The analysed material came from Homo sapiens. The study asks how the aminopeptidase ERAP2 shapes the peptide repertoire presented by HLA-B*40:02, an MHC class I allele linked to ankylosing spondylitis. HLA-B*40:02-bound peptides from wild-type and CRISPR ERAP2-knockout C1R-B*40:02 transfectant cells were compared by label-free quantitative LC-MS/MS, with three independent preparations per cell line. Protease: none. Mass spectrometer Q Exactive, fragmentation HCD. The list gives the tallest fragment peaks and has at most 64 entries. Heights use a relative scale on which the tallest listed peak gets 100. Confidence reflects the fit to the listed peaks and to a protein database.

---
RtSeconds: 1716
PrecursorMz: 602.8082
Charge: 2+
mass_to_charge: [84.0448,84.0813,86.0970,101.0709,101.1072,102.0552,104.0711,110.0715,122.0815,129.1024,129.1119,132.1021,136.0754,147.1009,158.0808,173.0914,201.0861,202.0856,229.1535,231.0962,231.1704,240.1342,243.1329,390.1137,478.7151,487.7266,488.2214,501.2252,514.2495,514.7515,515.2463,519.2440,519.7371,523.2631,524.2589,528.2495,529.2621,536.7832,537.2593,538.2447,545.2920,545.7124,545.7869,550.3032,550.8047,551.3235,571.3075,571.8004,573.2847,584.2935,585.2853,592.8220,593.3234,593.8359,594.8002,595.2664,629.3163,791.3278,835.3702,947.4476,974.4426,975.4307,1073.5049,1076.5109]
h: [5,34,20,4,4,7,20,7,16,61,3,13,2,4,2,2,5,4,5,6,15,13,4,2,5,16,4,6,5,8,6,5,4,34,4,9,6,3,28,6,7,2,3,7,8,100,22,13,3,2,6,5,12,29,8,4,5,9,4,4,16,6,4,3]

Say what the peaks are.
y1 +L 132.1021, y2 +V 231.1704, y9 1076.5109, b4 501.2252, b8 974.4426, b8²⁺ 487.7266, b9 +V 1073.5049, b9²⁺ 537.2593, b2-H2O 240.1342, b8-H2O²⁺ 478.7151, b9-H2O²⁺ 528.2495, a1 101.1072, imm E-H2O 84.0448, imm K-NH3 84.0813, imm L/I 86.0970, imm E 102.0552

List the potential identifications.
KENEKDTEVL [secure]